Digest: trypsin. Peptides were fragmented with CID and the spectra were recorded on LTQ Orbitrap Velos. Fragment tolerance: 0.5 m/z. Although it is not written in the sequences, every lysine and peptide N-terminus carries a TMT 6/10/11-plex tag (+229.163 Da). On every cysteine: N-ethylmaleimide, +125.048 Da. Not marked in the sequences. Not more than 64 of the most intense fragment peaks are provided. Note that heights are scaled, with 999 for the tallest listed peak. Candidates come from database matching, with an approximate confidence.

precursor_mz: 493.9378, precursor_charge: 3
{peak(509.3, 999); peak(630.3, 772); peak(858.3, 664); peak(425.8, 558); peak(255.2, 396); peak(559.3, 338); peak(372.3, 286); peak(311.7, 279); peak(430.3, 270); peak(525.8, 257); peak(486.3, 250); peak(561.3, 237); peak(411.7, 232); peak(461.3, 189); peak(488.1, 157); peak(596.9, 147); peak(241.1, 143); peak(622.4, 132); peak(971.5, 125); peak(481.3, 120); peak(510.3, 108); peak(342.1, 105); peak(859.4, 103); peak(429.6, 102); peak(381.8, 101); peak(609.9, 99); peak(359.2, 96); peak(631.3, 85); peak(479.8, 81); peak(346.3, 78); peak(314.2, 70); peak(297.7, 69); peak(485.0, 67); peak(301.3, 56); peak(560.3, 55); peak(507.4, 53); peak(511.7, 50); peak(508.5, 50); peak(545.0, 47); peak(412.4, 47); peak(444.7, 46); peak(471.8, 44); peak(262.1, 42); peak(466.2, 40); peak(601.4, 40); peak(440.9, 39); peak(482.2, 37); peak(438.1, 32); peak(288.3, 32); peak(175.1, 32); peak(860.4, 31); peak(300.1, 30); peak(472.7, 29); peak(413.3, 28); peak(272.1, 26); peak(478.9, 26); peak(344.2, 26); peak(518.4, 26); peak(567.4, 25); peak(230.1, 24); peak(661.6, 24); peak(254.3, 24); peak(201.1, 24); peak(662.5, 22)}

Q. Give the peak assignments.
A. y1 at 175.1, b3 2+ at 255.2, y2 at 288.3, b1 at 301.3, b4 2+ at 311.7, y3-NH3 at 342.1, a2 at 344.2, y3 at 359.2, b2 at 372.3, b5 2+ at 425.8, y7 2+ at 429.6, y4 at 430.3, b6 2+ at 461.3, a3 at 481.3, y8 2+ at 486.3, precursor-H2O 3+ at 488.1, b3 at 509.3, b3 isotope at 510.3, b7 2+ at 525.8, y5 at 559.3, y5 isotope at 560.3, b8 2+ at 561.3, b9 2+ at 596.9, b4 at 622.4, y6 at 630.3, y6 isotope at 631.3, y7 at 858.3, y7 isotope at 859.4, y8 at 971.5

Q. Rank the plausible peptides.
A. AAHLCAEAALR
Assignment confidence: 99%
Alternatives: -